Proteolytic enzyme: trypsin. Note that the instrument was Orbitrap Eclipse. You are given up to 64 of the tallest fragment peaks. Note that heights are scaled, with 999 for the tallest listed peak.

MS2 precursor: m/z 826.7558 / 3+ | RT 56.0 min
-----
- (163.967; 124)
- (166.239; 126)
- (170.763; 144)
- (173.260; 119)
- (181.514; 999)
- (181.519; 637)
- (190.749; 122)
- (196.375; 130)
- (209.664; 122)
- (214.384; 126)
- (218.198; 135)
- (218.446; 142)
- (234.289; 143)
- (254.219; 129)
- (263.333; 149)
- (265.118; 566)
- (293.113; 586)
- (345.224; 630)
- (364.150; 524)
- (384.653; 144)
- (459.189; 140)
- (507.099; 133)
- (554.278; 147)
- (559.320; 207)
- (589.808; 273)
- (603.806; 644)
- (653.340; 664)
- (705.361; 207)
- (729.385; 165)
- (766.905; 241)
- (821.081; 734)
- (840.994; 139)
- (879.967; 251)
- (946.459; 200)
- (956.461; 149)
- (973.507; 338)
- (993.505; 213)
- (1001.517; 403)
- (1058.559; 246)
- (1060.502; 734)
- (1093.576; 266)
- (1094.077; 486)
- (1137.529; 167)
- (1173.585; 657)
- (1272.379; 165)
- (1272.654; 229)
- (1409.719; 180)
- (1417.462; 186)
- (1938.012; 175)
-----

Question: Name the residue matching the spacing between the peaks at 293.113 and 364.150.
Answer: The difference is 71.037, which corresponds to alanine (A), residue mass 71.037.

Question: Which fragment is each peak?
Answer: 345.224: y3, 559.320: y5, 946.459: y9, 1060.502: y10, 1173.585: y11, 1272.654: y12, 1409.719: y13, 705.361: y13++, 879.967: y16++, 1001.517: y18++, 1093.576: y20++, 729.385: y20+++, 293.113: b2, 364.150: b3, 956.461: b8, 603.806: b10++, 653.340: b11++, 766.905: b13++, 265.118: a2, 821.081: p-NH3+++, 1094.077: y20++ isotope

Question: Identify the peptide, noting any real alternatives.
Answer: YEALGWHVIHVINGNTDVDGLR (99%)